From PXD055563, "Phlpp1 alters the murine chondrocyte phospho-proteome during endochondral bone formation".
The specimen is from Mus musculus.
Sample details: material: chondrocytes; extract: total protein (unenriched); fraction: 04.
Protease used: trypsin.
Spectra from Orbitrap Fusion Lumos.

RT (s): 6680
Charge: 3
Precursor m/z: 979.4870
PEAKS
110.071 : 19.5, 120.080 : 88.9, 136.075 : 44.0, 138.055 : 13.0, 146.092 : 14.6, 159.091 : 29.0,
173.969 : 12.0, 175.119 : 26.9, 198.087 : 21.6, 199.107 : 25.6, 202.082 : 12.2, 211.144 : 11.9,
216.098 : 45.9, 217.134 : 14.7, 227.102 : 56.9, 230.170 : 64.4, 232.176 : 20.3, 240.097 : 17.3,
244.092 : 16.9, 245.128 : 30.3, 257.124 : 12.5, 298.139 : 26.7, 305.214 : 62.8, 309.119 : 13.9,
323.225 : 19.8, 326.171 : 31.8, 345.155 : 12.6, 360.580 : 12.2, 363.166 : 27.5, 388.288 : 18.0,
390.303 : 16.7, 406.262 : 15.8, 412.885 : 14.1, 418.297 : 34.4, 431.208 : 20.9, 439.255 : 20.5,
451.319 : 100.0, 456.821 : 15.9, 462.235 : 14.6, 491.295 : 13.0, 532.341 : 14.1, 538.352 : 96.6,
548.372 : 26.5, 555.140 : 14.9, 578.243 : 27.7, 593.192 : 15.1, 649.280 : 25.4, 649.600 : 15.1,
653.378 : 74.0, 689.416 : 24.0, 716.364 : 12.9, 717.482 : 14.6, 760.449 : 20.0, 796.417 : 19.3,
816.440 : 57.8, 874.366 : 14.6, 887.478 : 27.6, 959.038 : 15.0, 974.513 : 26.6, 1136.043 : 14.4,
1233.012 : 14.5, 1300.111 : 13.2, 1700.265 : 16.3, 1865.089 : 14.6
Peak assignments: 451.32 y_1; 538.35 y_2; 120.08 imm(F); 653.38 y_3; 305.21 cleaved tag; 816.44 y_4; 216.10 b_2; 136.08 imm(Y); 326.17 int. PEV; 159.09 imm(W); 578.24 int. PFWM(ox); 887.48 y_5; 363.17 b_3; 298.14 int. APE; 974.51 y_6; 649.28 int. PFWM(ox)A; 198.09 b_2-H2O; 431.21 int. PFW; 439.26 int. PEVI; 462.24 b_4; 345.16 b_3-H2O
Assignment: NTFVGTPFWM(ox)APEVIQQSAYDSK(tmtpro) (55%); alternatively NTFVGTPFW(ox)MAPEVIQQSAYDSK(tmtpro) (15%); alternatively NTFVGTP(ox)FWMAPEVIQQSAYDSK(tmtpro) (10%); alternatively NTFVGTPFWMAP(ox)EVIQQSAYDSK(tmtpro) (10%)
Observed mass: 2935.439 Da